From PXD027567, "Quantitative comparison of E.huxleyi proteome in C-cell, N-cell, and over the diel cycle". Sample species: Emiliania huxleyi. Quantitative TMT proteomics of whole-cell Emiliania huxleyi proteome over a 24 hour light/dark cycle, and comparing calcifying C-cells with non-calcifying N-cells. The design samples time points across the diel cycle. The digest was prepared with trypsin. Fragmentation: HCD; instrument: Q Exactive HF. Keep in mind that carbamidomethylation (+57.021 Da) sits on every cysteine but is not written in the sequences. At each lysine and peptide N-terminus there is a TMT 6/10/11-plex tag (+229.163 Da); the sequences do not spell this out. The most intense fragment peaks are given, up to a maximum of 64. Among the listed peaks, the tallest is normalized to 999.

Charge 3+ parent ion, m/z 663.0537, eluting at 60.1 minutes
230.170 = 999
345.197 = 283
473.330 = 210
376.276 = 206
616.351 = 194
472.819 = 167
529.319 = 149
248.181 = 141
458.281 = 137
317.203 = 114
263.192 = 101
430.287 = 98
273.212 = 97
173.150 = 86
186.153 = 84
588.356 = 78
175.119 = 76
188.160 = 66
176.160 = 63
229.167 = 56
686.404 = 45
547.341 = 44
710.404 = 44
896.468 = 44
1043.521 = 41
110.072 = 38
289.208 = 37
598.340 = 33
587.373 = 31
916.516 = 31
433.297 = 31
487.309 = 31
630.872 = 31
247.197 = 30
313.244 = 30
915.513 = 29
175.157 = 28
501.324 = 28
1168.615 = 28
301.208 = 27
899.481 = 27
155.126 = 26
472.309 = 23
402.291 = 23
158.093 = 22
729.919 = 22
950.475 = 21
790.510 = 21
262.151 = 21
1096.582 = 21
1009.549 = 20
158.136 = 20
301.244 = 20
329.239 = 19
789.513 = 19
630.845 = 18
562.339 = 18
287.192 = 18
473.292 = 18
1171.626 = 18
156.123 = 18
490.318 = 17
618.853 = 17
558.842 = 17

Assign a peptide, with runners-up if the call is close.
{"DLASPGTGDKNPK": "very strong"}

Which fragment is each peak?
376.28 y(1); 473.33 y(2); 587.37 y(3); 472.82 y(4)++; 558.84 y(6)++; 686.40 y(9)++; 729.92 y(10)++; 345.20 b(1); 458.28 b(2); 529.32 b(3); 616.35 b(4); 1043.52 b(9); 598.34 b(4)-H2O; 317.20 a(1); 430.29 a(2); 501.32 a(3); 588.36 a(4); 230.17 intact tag

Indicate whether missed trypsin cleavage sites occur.
1 (after K10).

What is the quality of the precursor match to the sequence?
Since the calculated m/z is 663.0524, the error works out to +1.9 ppm.

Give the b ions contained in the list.
b1, b2, b3, b4 and b9.

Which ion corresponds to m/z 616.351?
The peak at m/z 616.351 is b(4): the first 4 residues (DLAS), charge 1+.